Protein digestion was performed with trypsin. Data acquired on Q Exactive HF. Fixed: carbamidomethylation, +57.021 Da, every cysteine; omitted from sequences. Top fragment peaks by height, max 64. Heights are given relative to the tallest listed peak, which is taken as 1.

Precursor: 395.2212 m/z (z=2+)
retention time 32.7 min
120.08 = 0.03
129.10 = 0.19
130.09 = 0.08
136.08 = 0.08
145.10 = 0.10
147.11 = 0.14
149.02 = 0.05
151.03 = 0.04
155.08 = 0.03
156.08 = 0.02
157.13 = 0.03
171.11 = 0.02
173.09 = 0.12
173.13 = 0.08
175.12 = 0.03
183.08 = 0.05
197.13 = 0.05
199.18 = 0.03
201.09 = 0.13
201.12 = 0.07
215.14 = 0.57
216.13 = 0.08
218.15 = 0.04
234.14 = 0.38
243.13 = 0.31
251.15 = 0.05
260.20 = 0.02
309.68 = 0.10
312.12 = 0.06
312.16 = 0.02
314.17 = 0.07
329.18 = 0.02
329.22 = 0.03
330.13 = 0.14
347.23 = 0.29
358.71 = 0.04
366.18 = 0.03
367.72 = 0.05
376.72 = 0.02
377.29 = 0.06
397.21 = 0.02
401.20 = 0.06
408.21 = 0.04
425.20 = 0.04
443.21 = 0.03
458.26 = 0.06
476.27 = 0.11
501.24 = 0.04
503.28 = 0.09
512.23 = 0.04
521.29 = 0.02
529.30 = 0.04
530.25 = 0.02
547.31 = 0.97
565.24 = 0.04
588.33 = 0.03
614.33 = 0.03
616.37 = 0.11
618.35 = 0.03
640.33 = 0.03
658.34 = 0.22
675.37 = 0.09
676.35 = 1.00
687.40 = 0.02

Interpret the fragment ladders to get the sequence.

Precursor: m/z 395.2212; charge: 2+; neutral mass: 788.428 Da.

y series, reading in from the C-terminus, initial value water plus a proton (19.018):
y1 147.11: +128.09 = K
y2 234.14: +87.03 = S
y3 347.23: +113.09 = L/I
y4 476.27: +129.04 = E
y5 547.31: +71.04 = A
y6 676.35: +129.04 = E
Step from the final y ion to the whole peptide (MH+): 113.09 = L/I

Here is the b series, read from the N-terminus and starting from a proton (1.007):
b2 243.13: +242.12 = perhaps E + L/I, or K + N (order unknown)
b3 314.17: +71.04 = A
b4 443.21: +129.04 = E
From the final b ion to the full peptide (MH+, water subtracted): 328.21 = a stretch of undetermined residues

For the matched peptide, IEAELSK, the calculated mass is 788.428 Da. Note that the steps do not separate L from I.

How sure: near certain, 99%
Interpreted peaks:
- y6, 676.35
- y5, 547.31
- a2, 215.14
- y2, 234.14
- b2, 243.13
- y3, 347.23
- y6-H2O, 658.34
- y1-H2O, 129.10
- y1, 147.11
- internal EAE, 330.13
- internal EA, 201.09
- internal EA-CO, 173.09
- y4, 476.27
- y2-H2O, 216.13
- internal LS-CO, 173.13
- y1-NH3, 130.09
- b3, 314.17
- internal LS, 201.12
- internal EAE-H2O, 312.12
- y4-H2O, 458.26
- internal AELS, 401.20
- internal EA-H2O, 183.08
- y5-H2O, 529.30
- b4-H2O, 425.20
- y3-H2O, 329.22
- b4, 443.21